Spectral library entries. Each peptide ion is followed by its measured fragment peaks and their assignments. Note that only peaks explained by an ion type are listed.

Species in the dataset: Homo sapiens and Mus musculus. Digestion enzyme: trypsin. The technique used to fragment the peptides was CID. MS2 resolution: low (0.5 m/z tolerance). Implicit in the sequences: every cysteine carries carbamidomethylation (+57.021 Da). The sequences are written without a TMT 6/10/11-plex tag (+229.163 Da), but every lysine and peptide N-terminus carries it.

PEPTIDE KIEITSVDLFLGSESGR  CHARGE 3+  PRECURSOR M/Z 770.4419
415.21	23	b3(2+)
471.77	6	b4(2+)
522.49	12	b5(2+)
535.46	7	y5
541.21	2	y10(2+)
556.94	15	b6-18(2+)
565.94	31	b6(2+)
587.32	3	b1
592.32	37	y6
672.92	100	b8(2+)
705.30	25	y7
729.40	46	b9(2+)
802.94	38	b10(2+)
829.66	2	b3
852.48	15	y8
859.58	8	b11(2+)
887.97	4	b12(2+)
942.64	5	b4
965.41	18	y9
966.52	11	y9 iso1
1080.64	18	y10
1179.74	2	y11
1266.82	4	y12
1480.81	2	y14
Confidence: 0.99

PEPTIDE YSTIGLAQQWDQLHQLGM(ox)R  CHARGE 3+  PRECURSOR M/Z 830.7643
499.81	18	y8(2+)
557.26	37	y9(2+)
620.31	54	y5
650.33	19	y10(2+)
694.50	35	b4
751.58	53	b5
757.29	50	y6
813.94	26	y13(2+)
864.44	48	b6
935.69	100	b7
936.59	56	b7 iso1
1000.06	60	b15(2+)
1049.43	18	y18(2+)
1056.49	50	b16(2+)
1063.48	21	b8
1113.53	17	y9
1191.67	33	b9
1192.53	20	b9 iso1
1299.62	31	y10
1300.65	17	y10 iso1
1492.87	17	b11
Confidence: 0.99

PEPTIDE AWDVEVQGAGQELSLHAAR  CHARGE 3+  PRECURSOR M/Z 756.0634
317.33	15	y3
454.41	43	y4
541.29	36	y10(2+)
567.39	29	y5
593.46	22	b9(2+)
602.23	55	b3
603.36	14	b3 iso1
605.32	20	y12(2+)
654.36	50	y6
655.28	11	y6 iso1
669.25	12	y13(2+)
686.32	21	b11(2+)
701.65	34	b4
767.40	40	y7
768.42	16	y7 iso1
830.34	100	b5
831.30	37	b5 iso1
896.66	77	y8
929.44	66	b6
930.44	28	b6 iso1
975.76	26	b16(2+)
1011.34	26	b17(2+)
1057.47	53	b7
1058.56	34	b7 iso1
1081.72	64	y10
1082.80	25	y10 iso1
1152.67	12	y11
1185.61	17	b9
1186.51	11	b9 iso1
1209.76	29	y12
1210.64	16	y12 iso1
Confidence: 0.99